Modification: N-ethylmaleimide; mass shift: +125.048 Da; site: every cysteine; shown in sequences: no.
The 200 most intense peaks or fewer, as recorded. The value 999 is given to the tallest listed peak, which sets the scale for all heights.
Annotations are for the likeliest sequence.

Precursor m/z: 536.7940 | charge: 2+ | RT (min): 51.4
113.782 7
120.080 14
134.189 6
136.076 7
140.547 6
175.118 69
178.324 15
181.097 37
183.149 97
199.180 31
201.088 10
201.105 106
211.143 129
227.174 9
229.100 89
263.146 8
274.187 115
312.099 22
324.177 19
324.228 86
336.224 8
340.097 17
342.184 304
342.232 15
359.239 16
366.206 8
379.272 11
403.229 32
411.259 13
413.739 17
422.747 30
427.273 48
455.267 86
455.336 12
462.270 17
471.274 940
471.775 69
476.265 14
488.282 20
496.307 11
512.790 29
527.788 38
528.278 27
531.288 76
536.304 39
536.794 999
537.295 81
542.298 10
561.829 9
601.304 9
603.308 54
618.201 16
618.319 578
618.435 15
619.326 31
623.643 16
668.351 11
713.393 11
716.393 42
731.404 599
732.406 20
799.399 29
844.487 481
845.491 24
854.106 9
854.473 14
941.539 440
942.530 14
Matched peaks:
- precursor++, 536.794
- y8++, 471.274
- y6, 731.404
- y5, 618.319
- y7, 844.487
- y8, 941.539
- b3, 342.184
- int. PL, 211.143
- y2, 274.187
- a2, 201.105
- int. PL-CO, 183.149
- b2, 229.100
- int. PLL, 324.228
- b4, 455.267
- precursor++ iso1, 537.295
- y4, 531.288
- y1, 175.118
- y8++ iso1, 471.775
- a4, 427.273
- precursor-H2O++, 527.788
- y3, 403.229
- int. LL-CO, 199.180
- y5 iso1, 619.326
- y7++, 422.747
- b7, 799.399
- precursor-NH3++, 528.278
- y7 iso1, 845.491
- y6 iso1, 732.406
- b3-H2O, 324.177
- y8-H2O++, 462.270
- y7-H2O++, 413.739
- int. PLLS, 411.259
- y6-H2O, 713.393
- b5, 542.298
- int. LL, 227.174
- y6++, 366.206
Best candidate: MPLLSQEVR - near certain, 99%
Mods: none; Formula: C46H81N13O14S; Theoretical neutral mass: 1071.5747 Da; Bonds covered: 8 of 8; Precursor neutral mass: 1071.573 Da

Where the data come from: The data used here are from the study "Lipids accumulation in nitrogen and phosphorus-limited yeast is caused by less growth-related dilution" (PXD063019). The study's record names Yarrowia lipolytica and Rhodotorula toruloides. The sample: strain: IFO0880; material: cells; method: label-free data-dependent acquisition, Orbitrap Fusion Lumos. Digestion: trypsin. How were the ions fragmented? By HCD.